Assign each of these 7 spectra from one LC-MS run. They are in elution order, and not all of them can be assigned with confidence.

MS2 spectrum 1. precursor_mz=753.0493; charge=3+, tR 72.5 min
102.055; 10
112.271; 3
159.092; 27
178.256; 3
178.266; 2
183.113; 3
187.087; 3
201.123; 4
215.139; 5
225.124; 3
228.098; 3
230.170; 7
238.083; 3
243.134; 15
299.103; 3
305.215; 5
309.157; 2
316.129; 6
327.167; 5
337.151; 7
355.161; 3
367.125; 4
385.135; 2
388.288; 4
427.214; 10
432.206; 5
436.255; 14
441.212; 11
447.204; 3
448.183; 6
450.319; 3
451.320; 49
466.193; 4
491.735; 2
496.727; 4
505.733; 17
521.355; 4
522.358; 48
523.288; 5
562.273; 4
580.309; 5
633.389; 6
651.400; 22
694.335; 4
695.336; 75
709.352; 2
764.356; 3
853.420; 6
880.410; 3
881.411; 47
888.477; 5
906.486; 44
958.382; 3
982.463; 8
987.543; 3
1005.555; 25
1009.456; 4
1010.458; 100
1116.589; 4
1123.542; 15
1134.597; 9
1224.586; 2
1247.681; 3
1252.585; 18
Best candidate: [+304.2071]-MSGDWELEVN[-17.0265]GTEAK[+304.2071]
Certainty: more likely than not
Other possibilities: none
Measured neutral mass: 2256.126 Da
Annotated peaks:
102.055; 10 imm(E)
112.271; 3 unknown
159.092; 27 imm(W)
178.256; 3 unknown
178.266; 2 unknown
183.113; 3 unknown
187.087; 3 unknown
201.123; 4 unknown
215.139; 5 int EL-28
225.124; 3 int EL-18
228.098; 3 unknown
230.170; 7 unknown
238.083; 3 unknown
243.134; 15 int EL
299.103; 3 unknown
305.215; 5 cleaved tag
309.157; 2 unknown
316.129; 6 int WE
327.167; 5 unknown
337.151; 7 unknown
355.161; 3 int VN[-17.0265]GT
367.125; 4 unknown
385.135; 2 int N[-17.0265]GTE
388.288; 4 unknown
427.214; 10 unknown
432.206; 5 unknown
436.255; 14 b1
441.212; 11 unknown
447.204; 3 unknown
448.183; 6 unknown
450.319; 3 unknown
451.320; 49 y1
466.193; 4 unknown
491.735; 2 unknown
496.727; 4 unknown
505.733; 17 unknown
521.355; 4 unknown
522.358; 48 y2
523.288; 5 b2
562.273; 4 unknown
580.309; 5 b3
633.389; 6 y3-18
651.400; 22 y3
694.335; 4 unknown
695.336; 75 b4
709.352; 2 unknown
764.356; 3 unknown
853.420; 6 a5
880.410; 3 unknown
881.411; 47 b5
888.477; 5 y6-18
906.486; 44 y6
958.382; 3 unknown
982.463; 8 a6
987.543; 3 y7-18
1005.555; 25 y7
1009.456; 4 unknown
1010.458; 100 b6
1116.589; 4 y8-18
1123.542; 15 b7
1134.597; 9 y8
1224.586; 2 a8
1247.681; 3 y9
1252.585; 18 b8

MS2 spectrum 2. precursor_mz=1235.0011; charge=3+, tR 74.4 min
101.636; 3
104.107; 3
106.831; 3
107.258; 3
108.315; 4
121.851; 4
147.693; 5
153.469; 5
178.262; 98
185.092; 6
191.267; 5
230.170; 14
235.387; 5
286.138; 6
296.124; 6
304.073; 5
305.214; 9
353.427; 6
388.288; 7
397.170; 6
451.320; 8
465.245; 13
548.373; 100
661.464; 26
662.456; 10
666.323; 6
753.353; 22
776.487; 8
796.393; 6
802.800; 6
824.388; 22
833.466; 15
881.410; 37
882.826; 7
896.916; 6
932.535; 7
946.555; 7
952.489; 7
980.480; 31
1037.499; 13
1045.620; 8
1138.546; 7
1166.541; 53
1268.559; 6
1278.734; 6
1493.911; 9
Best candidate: [+304.2071]-C[+57.0215]SNSAGVGEPSETTEVTVVGDK[+304.2071]LDIPK[+304.2071] as its M+1 isotope
Certainty: almost certain
Other possibilities: none
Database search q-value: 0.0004; Measured neutral mass: 3701.981 Da (M+1 peak)
Annotated peaks:
101.636; 3 unknown
104.107; 3 unknown
106.831; 3 unknown
107.258; 3 unknown
108.315; 4 unknown
121.851; 4 unknown
147.693; 5 unknown
153.469; 5 unknown
178.262; 98 unknown
185.092; 6 int PS
191.267; 5 unknown
230.170; 14 unknown
235.387; 5 unknown
286.138; 6 int VGE
296.124; 6 unknown
304.073; 5 unknown
305.214; 9 cleaved tag
353.427; 6 unknown
388.288; 7 unknown
397.170; 6 unknown
451.320; 8 y1
465.245; 13 b1
548.373; 100 y2
661.464; 26 y3
662.456; 10 unknown
666.323; 6 b3
753.353; 22 b4
776.487; 8 y4
796.393; 6 a5
802.800; 6 unknown
824.388; 22 b5
833.466; 15 unknown
881.410; 37 b6
882.826; 7 unknown
896.916; 6 unknown
932.535; 7 unknown
946.555; 7 unknown
952.489; 7 a7
980.480; 31 b7
1037.499; 13 b8
1045.620; 8 unknown
1138.546; 7 a9
1166.541; 53 b9
1268.559; 6 unknown
1278.734; 6 unknown
1493.911; 9 y8

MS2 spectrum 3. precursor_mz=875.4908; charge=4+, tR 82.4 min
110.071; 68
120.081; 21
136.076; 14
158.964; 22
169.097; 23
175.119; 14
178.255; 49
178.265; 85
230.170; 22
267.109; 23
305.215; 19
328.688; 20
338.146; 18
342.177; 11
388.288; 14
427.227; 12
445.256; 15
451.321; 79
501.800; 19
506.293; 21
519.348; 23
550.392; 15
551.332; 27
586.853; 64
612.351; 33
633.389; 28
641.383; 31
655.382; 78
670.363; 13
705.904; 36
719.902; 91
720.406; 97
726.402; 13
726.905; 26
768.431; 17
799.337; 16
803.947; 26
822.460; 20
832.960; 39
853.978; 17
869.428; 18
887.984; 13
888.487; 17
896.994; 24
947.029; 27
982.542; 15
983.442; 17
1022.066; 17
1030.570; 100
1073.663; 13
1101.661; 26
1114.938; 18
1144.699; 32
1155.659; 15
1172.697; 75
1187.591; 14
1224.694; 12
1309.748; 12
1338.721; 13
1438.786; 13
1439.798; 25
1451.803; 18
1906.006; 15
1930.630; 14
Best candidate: [+304.2071]-RLEGELVAHEPAVQNVLDTAESLRDK[+304.2071] as its M+1 isotope
Certainty: almost certain
Other possibilities: none
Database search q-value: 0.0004; Measured neutral mass: 3497.934 Da (M+1 peak)
Annotated peaks:
110.071; 68 imm(H)
120.081; 21 unknown
136.076; 14 unknown
158.964; 22 unknown
169.097; 23 int PA
175.119; 14 unknown
178.255; 49 unknown
178.265; 85 unknown
230.170; 22 unknown
267.109; 23 int HE
305.215; 19 cleaved tag
328.688; 20 unknown
338.146; 18 int AHE
342.177; 11 int VQN
388.288; 14 unknown
427.227; 12 unknown
445.256; 15 b5^2+
451.321; 79 y1
501.800; 19 b6^2+
506.293; 21 unknown
519.348; 23 unknown
550.392; 15 unknown
551.332; 27 b7^2+
586.853; 64 b8^2+
612.351; 33 y8^2+
633.389; 28 unknown
641.383; 31 unknown
655.382; 78 b9^2+
670.363; 13 unknown
705.904; 36 unknown
719.902; 91 b10^2+
720.406; 97 b10^2+ iso1
726.402; 13 y10^2+
726.905; 26 y10^2+ iso1
768.431; 17 b11^2+
799.337; 16 unknown
803.947; 26 b12^2+
822.460; 20 unknown
832.960; 39 y12^2+
853.978; 17 unknown
869.428; 18 unknown
887.984; 13 y13-18^2+
888.487; 17 y13-18^2+ iso1
896.994; 24 y13^2+
947.029; 27 unknown
982.542; 15 unknown
983.442; 17 unknown
1022.066; 17 y16-17^2+
1030.570; 100 y16^2+
1073.663; 13 a7
1101.661; 26 b7
1114.938; 18 unknown
1144.699; 32 a8
1155.659; 15 b8-17
1172.697; 75 b8
1187.591; 14 unknown
1224.694; 12 unknown
1309.748; 12 b9
1338.721; 13 y9
1438.786; 13 b10
1439.798; 25 b10 iso1
1451.803; 18 y10
1906.006; 15 unknown
1930.630; 14 unknown

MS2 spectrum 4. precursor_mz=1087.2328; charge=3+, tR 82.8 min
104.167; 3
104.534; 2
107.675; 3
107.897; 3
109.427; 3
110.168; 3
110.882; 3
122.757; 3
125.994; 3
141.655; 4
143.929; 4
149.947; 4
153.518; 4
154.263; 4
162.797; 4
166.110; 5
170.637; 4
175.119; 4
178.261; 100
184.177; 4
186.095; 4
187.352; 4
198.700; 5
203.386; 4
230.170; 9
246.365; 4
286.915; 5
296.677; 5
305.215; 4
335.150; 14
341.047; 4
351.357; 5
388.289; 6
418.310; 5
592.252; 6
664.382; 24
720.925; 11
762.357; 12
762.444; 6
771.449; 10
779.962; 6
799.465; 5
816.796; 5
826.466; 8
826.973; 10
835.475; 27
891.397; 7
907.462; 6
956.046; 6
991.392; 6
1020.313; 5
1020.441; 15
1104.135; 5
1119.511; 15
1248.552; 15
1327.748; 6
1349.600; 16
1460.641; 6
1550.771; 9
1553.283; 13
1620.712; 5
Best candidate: K[+304.2071]K[+304.2071]MESDLTQLQTEVEEAVQEC[+57.0215]R
Certainty: more likely than not
Other possibilities: [+304.2071]-KK[+304.2071]MESDLTQLQTEVEEAVQEC[+57.0215]R (less likely)
The site of the modification is ambiguous.
Measured neutral mass: 3258.677 Da
Annotated peaks, taking the likeliest candidate:
104.167; 3 unknown
104.534; 2 unknown
107.675; 3 unknown
107.897; 3 unknown
109.427; 3 unknown
110.168; 3 unknown
110.882; 3 unknown
122.757; 3 unknown
125.994; 3 unknown
141.655; 4 unknown
143.929; 4 unknown
149.947; 4 unknown
153.518; 4 unknown
154.263; 4 unknown
162.797; 4 unknown
166.110; 5 unknown
170.637; 4 unknown
175.119; 4 y1
178.261; 100 unknown
184.177; 4 unknown
186.095; 4 unknown
187.352; 4 unknown
198.700; 5 unknown
203.386; 4 unknown
230.170; 9 unknown
246.365; 4 unknown
286.915; 5 unknown
296.677; 5 unknown
305.215; 4 cleaved tag
335.150; 14 y2
341.047; 4 unknown
351.357; 5 unknown
388.289; 6 unknown
418.310; 5 unknown
592.252; 6 y4
664.382; 24 b6^2+
720.925; 11 b7^2+
762.357; 12 y6
762.444; 6 b8-18^2+
771.449; 10 b8^2+
779.962; 6 unknown
799.465; 5 unknown
816.796; 5 unknown
826.466; 8 b9-18^2+
826.973; 10 b9-18^2+ iso1
835.475; 27 b9^2+
891.397; 7 y7
907.462; 6 unknown
956.046; 6 b11^2+
991.392; 6 unknown
1020.313; 5 unknown
1020.441; 15 y8
1104.135; 5 unknown
1119.511; 15 y9
1248.552; 15 y10
1327.748; 6 b6
1349.600; 16 y11
1460.641; 6 y12-17
1550.771; 9 unknown
1553.283; 13 unknown
1620.712; 5 unknown

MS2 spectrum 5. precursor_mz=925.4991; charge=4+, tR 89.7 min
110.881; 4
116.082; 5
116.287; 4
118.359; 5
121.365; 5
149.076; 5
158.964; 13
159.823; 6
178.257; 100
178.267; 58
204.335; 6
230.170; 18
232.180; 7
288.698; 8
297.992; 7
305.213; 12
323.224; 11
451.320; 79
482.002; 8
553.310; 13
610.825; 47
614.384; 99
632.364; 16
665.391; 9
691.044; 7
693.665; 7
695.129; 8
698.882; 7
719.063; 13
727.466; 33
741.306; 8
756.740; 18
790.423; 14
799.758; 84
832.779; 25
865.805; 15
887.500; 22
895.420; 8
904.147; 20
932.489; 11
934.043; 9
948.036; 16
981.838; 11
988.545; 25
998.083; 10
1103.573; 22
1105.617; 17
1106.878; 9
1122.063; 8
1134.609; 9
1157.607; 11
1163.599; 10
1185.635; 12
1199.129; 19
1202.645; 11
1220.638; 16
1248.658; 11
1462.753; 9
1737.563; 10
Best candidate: [+304.2071]-SRLEVTDDLEK[+304.2071]VC[+57.0215]NEVVDTC[+57.0215]LYK[+304.2071] as its M+1 isotope
Certainty: almost certain
Other possibilities: none
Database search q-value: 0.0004; Measured neutral mass: 3697.967 Da (M+1 peak)
Annotated peaks:
110.881; 4 unknown
116.082; 5 unknown
116.287; 4 unknown
118.359; 5 unknown
121.365; 5 unknown
149.076; 5 unknown
158.964; 13 unknown
159.823; 6 unknown
178.257; 100 unknown
178.267; 58 unknown
204.335; 6 unknown
230.170; 18 unknown
232.180; 7 unknown
288.698; 8 unknown
297.992; 7 unknown
305.213; 12 cleaved tag
323.224; 11 unknown
451.320; 79 y1
482.002; 8 unknown
553.310; 13 b7^2+
610.825; 47 b8^2+
614.384; 99 y2
632.364; 16 b11^3+
665.391; 9 b12^3+
691.044; 7 unknown
693.665; 7 unknown
695.129; 8 unknown
698.882; 7 unknown
719.063; 13 unknown
727.466; 33 y3
741.306; 8 unknown
756.740; 18 b14^3+
790.423; 14 unknown
799.758; 84 b15^3+
832.779; 25 b16^3+
865.805; 15 b17^3+
887.500; 22 y4
895.420; 8 unknown
904.147; 20 b18^3+
932.489; 11 unknown
934.043; 9 unknown
948.036; 16 b11^2+
981.838; 11 unknown
988.545; 25 y5
998.083; 10 unknown
1103.573; 22 y6
1105.617; 17 b7
1106.878; 9 unknown
1122.063; 8 unknown
1134.609; 9 b14^2+
1157.607; 11 unknown
1163.599; 10 unknown
1185.635; 12 y7-17
1199.129; 19 b15^2+
1202.645; 11 y7
1220.638; 16 b8
1248.658; 11 b16^2+
1462.753; 9 b10
1737.563; 10 unknown

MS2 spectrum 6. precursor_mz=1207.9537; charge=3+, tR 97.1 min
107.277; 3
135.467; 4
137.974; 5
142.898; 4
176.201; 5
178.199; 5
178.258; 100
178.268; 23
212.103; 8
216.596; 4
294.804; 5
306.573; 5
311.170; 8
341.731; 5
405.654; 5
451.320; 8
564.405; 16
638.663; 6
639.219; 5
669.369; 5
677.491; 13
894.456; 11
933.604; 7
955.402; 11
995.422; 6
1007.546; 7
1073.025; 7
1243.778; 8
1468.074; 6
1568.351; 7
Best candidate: [+304.2071]-TMLEDLGM[+15.9949]DDEGDDDPVPLPNVNAAILK[+304.2071]
Certainty: more likely than not
Other possibilities: [+304.2071]-TMLEDLGM[+15.9949]DNEGDDDPVPLPNVNAAILK[+304.2071] as its M+1 isotope (less likely)
More than one peptide fits the precursor and some of the fragments.
Measured neutral mass: 3620.839 Da
Annotated peaks, taking the likeliest candidate:
107.277; 3 unknown
135.467; 4 unknown
137.974; 5 unknown
142.898; 4 unknown
176.201; 5 unknown
178.199; 5 unknown
178.258; 100 unknown
178.268; 23 unknown
212.103; 8 unknown
216.596; 4 unknown
294.804; 5 unknown
306.573; 5 unknown
311.170; 8 int PNV
341.731; 5 unknown
405.654; 5 unknown
451.320; 8 y1
564.405; 16 y2
638.663; 6 unknown
639.219; 5 unknown
669.369; 5 unknown
677.491; 13 y3
894.456; 11 b5
933.604; 7 y6
955.402; 11 unknown
995.422; 6 unknown
1007.546; 7 b6
1073.025; 7 unknown
1243.778; 8 y9
1468.074; 6 unknown
1568.351; 7 unknown

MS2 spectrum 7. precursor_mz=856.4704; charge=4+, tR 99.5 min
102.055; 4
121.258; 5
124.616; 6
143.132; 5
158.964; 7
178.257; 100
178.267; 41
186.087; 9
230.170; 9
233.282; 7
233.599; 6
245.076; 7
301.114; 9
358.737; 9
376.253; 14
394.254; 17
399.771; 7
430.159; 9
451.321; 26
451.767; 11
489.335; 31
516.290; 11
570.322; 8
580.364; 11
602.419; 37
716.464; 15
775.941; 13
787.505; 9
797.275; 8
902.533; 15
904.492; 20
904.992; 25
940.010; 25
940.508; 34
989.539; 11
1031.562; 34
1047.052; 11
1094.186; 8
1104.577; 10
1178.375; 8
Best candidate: [+304.2071]-ALINADELANDVAGAEALLDRHQEHK[+304.2071] as its M+1 isotope
Certainty: more likely than not
Other possibilities: [+304.2071]-ALINADELAN[+0.9840]DVAGAEALLDRHQEHK[+304.2071] (less likely)
The 1 Da shift has two readings: isotope or deamidation.
Measured neutral mass: 3421.852 Da (M+1 peak)
Annotated peaks, taking the likeliest candidate:
102.055; 4 imm(E)
121.258; 5 unknown
124.616; 6 unknown
143.132; 5 unknown
158.964; 7 unknown
178.257; 100 unknown
178.267; 41 unknown
186.087; 9 unknown
230.170; 9 unknown
233.282; 7 unknown
233.599; 6 unknown
245.076; 7 unknown
301.114; 9 int NAD
358.737; 9 unknown
376.253; 14 b1
394.254; 17 unknown
399.771; 7 unknown
430.159; 9 int NADE
451.321; 26 y1
451.767; 11 unknown
489.335; 31 b2
516.290; 11 unknown
570.322; 8 unknown
580.364; 11 unknown
602.419; 37 b3
716.464; 15 b4
775.941; 13 y10^2+
787.505; 9 b5
797.275; 8 unknown
902.533; 15 b6
904.492; 20 y13^2+
904.992; 25 y13^2+ iso1
940.010; 25 y14^2+
940.508; 34 y14^2+ iso1
989.539; 11 y15^2+
1031.562; 34 b7
1047.052; 11 y16^2+
1094.186; 8 unknown
1104.577; 10 unknown
1178.375; 8 unknown

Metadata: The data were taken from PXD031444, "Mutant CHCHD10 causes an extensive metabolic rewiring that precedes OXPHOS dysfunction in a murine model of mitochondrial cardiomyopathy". The sample was obtained from Mus musculus. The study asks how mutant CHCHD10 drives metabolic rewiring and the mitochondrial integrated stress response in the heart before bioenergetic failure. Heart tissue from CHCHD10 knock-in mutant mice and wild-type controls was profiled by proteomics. The sample: material: heart. Enzyme: trypsin. Instrument and fragmentation method: Orbitrap Fusion Lumos, HCD.